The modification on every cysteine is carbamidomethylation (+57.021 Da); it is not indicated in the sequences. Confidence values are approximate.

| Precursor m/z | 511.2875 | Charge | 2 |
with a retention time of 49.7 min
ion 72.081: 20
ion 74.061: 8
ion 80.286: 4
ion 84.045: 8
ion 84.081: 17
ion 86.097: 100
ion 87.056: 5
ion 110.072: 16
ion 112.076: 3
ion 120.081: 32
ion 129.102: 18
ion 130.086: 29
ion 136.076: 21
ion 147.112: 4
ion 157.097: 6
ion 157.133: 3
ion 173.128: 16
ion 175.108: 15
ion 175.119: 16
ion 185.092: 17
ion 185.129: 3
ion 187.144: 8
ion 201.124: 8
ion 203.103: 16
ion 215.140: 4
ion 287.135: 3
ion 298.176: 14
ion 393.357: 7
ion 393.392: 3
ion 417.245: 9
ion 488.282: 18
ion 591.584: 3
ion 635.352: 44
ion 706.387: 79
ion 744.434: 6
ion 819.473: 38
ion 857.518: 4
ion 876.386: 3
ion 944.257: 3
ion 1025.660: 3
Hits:
#1 TTLAFALER - firm, 99%
Modifications: none
Mass error: +0.1 ppm
Cleavages seen: 6 of 8
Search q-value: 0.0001
Stretches of unproven order: L7-E8
Peak identities:
ion	m/z
y1	175.119
y3	417.245
y4	488.282
y5	635.352
y6	706.387
y7	819.473
b2	203.103
y2-NH3	287.135
b2-H2O	185.092
b3-H2O	298.176
a1	74.061
a2	175.108
int. LA-CO	157.133
int. LA	185.129
int. TL-CO	187.144
int. TL	215.140
immonium E-H2O	84.045
immonium L/I	86.097
immonium F	120.081

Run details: Sample: Schistosoma mansoni. Experimental condition: material: esophageal fragment; time: adult, 45 days after mouse infection. The digesting enzyme was trypsin.